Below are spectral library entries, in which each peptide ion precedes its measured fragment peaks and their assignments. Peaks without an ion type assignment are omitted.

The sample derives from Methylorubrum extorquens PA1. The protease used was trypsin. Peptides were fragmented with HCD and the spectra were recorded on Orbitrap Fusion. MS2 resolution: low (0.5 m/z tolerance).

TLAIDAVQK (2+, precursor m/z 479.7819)
	187.15,100% "a2"
	744.47,34% "y7"
	215.05,29% "b2"
	673.49,15% "y6"
	560.42,11% "y5"
	371.25,10% "a4"
	275.20,9% "y2"
	674.39,8% "y6 isotope"
	745.55,8% "y7 isotope"
	258.08,8% "a3 or y2-NH3"
	374.32,5% "y3"
	445.29,4% "y4"
	399.26,3% "b4"
	561.40,3% "y5 isotope"
Chance of being right: 99%

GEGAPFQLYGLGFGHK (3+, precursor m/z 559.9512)
	682.33,100% "y12^2"
	878.53,85% "y8"
	159.09,74% "a2"
	715.53,61% "y7"
	187.09,54% "b2"
	991.64,53% "y9"
	669.17,39% "b13^2"
	1266.76,37% "y11"
	129.25,31% "y1-H2O"
	120.15,31% "Imm-F"
	440.07,31% "y8^2"
	992.70,29% "y9 isotope"
	545.38,27% "y5"
	634.05,23% "y11^2"
	879.49,22% "y8 isotope"
	1119.79,18% "y10"
	136.14,16% "Imm-Y"
	811.10,16% "y15^2"
	284.30,15% "y2"
Chance of being right: 99%

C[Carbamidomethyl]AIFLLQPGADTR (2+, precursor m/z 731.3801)
	616.27,100% "y6"
	345.07,51% "b3"
	857.56,41% "y8"
	232.10,37% "b2"
	276.13,28% "y2"
	1117.63,27% "y10"
	744.48,24% "y7"
	727.34,21% "y7-NH3"
	492.27,20% "b4"
	617.40,18% "y6 isotope"
	204.09,15% "a2"
	317.12,15% "a3"
	1118.54,14% "y10 isotope"
	605.34,14% "b5"
	858.55,13% "y8 isotope"
	120.06,13% "Imm-F"
	577.34,12% "a5"
	519.19,12% "y5"
	970.48,11% "y9"
	718.46,9% "b6"
	971.59,8% "y9 isotope"
	374.24,7% "y3-NH3"
	445.14,6% "y4-NH3"
	745.47,6% "y7 isotope"
	599.45,6% "y6-NH3"
	1071.70,6% "b10"
	327.21,6% "b3-H2O"
	391.20,5% "y3"
	464.35,5% "a4"
	559.39,5% "y10^2"
	462.20,5% "y4"
Chance of being right: 99%